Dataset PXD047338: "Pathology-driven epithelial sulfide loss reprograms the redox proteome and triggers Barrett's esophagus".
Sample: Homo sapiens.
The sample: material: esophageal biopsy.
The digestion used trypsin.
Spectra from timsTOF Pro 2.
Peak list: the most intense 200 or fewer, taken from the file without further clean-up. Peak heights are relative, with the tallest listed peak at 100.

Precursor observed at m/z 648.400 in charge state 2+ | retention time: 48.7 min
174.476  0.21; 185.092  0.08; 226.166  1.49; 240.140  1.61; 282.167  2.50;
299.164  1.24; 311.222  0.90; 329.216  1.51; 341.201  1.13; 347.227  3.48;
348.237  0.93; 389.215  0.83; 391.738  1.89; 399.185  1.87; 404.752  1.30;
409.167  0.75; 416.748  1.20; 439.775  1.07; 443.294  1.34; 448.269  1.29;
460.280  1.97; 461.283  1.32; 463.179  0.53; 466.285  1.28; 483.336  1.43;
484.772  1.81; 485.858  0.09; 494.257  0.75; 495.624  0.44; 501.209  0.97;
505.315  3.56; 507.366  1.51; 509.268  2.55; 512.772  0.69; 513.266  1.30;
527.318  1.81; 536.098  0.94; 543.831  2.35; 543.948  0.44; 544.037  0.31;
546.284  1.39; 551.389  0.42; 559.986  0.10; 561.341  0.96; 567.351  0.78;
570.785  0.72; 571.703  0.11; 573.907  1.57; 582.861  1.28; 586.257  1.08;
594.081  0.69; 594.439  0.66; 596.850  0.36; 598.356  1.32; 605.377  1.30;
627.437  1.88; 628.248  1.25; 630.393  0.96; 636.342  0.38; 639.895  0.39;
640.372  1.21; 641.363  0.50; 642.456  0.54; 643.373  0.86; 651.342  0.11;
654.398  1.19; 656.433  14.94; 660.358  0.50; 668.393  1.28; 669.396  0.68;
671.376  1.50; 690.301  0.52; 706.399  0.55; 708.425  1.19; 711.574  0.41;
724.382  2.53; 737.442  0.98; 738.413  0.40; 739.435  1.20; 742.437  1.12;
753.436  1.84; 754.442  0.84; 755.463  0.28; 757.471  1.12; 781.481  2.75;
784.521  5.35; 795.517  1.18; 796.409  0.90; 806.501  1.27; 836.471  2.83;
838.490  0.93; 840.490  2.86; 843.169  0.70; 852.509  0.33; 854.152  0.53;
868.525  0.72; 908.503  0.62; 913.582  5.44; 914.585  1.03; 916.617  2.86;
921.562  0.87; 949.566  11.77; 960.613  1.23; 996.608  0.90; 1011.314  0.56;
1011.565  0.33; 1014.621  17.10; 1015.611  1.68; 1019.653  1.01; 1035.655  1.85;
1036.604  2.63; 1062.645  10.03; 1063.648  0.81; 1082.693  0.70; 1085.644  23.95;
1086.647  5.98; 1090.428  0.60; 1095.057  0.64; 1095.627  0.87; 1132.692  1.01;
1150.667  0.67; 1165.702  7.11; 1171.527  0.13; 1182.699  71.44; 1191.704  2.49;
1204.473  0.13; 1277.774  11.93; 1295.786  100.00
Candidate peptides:
1. LPATEKPVLLSK: 0.99
PTMs: none; Chemical formula: C60H106N14O17; Monoisotopic mass: 1294.7860 Da; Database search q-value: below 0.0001; Species: Homo sapiens; Observed mass: 1294.785 Da; Stretches of unproven order: P7-V8, S11-K12
Labelled peaks: 329.216 is y(3)-H2O | 347.227 is y(3) | 399.185 is int. PATE | 443.294 is y(4)-NH3 | 466.285 is b(9)-H2O^2 | 494.257 is b(5)-H2O | 582.861 is y(11)-H2O^2 | 639.895 is precursor-NH3^2 | 640.372 is b(6) | 656.433 is y(6) | 784.521 is y(7) | 836.471 is b(8) | 913.582 is y(8) | 914.585 is y(8)+i | 949.566 is b(9) | 996.608 is y(9)-H2O | 1014.621 is y(9) | 1062.645 is b(10) | 1063.648 is b(10)+i | 1085.644 is y(10) | 1086.647 is y(10)+i | 1165.702 is y(11)-NH3 | 1182.699 is y(11) | 1295.786 is precursor